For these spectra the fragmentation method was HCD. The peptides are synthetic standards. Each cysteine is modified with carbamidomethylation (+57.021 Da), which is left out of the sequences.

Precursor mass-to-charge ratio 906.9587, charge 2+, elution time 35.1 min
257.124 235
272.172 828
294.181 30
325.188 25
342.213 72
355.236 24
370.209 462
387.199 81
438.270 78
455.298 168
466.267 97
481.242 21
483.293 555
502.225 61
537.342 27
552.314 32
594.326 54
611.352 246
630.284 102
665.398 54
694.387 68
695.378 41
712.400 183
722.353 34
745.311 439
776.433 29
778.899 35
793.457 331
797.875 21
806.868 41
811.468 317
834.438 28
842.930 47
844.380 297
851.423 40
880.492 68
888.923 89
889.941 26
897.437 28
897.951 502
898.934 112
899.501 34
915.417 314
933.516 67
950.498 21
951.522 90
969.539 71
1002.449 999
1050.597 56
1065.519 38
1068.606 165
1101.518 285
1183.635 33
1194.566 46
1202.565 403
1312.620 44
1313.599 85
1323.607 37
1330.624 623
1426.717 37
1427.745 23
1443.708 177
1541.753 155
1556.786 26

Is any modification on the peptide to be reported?
No modification to report.

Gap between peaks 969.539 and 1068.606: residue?
It works out to 99.067, which fits valine (V) (residue mass 99.068).

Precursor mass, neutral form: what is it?
1811.903 Da, where the mass equals 2 times (m/z − 1.00728).

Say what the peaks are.
257.124: b3, 272.172: y2, 342.213: a4, 355.236: QLI internal, 370.209: b4, 387.199: y3, 455.298: a5, 466.267: b5-NH3, 483.293: b5, 502.225: y4, 594.326: b6-NH3, 611.352: b6, 630.284: y5, 694.387: b7-H2O, 695.378: b7-NH3, 712.400: b7, 722.353: y13 2+, 745.311: y6, 778.899: y14 2+, 793.457: b8-H2O, 811.468: b8, 842.930: y15 2+, 844.380: y7, 880.492: b9-H2O, 897.951: precursor-H2O 2+, 915.417: y8, 951.522: b10-H2O, 969.539: b10, 1002.449: y9, 1050.597: b11-H2O, 1068.606: b11, 1101.518: y10, 1183.635: b12, 1202.565: y11, 1312.620: y12-H2O, 1313.599: y12-NH3, 1330.624: y12, 1426.717: b14, 1443.708: y13, 1541.753: b15, 1556.786: y14

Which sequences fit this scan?
AGQLIQTVSAVDQDDPR
Reliability: secure, 99%
Other candidates: none

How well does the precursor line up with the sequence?
Expected m/z 906.9580; deviation +0.8 ppm.

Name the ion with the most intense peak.
At m/z 1002.449 the ion is y9, which denotes the last 9 residues (SAVDQDDPR), charge 1+.

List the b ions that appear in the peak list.
b3, b4, b5, b6, b7, b8, b10, b11, b12, b14 and b15.